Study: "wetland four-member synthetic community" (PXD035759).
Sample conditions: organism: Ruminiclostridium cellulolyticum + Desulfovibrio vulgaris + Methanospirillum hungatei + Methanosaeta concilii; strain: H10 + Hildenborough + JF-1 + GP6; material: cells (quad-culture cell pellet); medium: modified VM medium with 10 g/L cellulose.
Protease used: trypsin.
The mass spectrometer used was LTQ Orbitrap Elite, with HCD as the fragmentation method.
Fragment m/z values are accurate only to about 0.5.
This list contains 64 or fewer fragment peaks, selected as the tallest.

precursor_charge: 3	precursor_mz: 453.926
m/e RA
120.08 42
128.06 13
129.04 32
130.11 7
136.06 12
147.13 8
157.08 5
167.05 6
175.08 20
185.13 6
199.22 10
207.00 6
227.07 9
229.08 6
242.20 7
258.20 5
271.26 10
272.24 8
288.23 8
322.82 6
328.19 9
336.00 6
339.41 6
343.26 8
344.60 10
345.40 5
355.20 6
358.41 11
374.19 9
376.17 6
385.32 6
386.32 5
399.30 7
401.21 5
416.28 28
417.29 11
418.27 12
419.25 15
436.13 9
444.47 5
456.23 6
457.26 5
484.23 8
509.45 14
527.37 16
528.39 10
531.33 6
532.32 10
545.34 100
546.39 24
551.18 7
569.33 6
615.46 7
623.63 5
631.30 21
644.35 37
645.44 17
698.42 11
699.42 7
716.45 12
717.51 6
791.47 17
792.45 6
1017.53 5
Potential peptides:
1) IKTPEFVEQIR (0.99)
Chemical formula: C62H102N16O18
Matched intensity: 54%
Bond coverage: 8 of 10
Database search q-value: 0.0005
Protein match: Methionyl-tRNA formyltransferase (fmt, B8I255)
Residues: 65-75
Taxon: Ruminiclostridium cellulolyticum
Residues the ladder does not order: I1-K2, P4-E5
Interpreted peaks: 545.34 (y4), 120.08 (immonium F), 644.35 (y5), 416.28 (y3), 546.39 (y4 isotope), 175.08 (y1), 791.47 (y6), 645.44 (y5 isotope), 527.37 (y4-H2O), 509.45 (y8++), 716.45 (b6), 698.42 (b6-H2O), 417.29 (y3 isotope), 271.26 (y2-NH3), 288.23 (y2), 343.26 (b3), 242.20 (b2), 569.33 (b5), 322.82 (y5++), 717.51 (b6 isotope), 792.45 (y6 isotope), 157.08 (y1-H2O), 1017.53 (y8)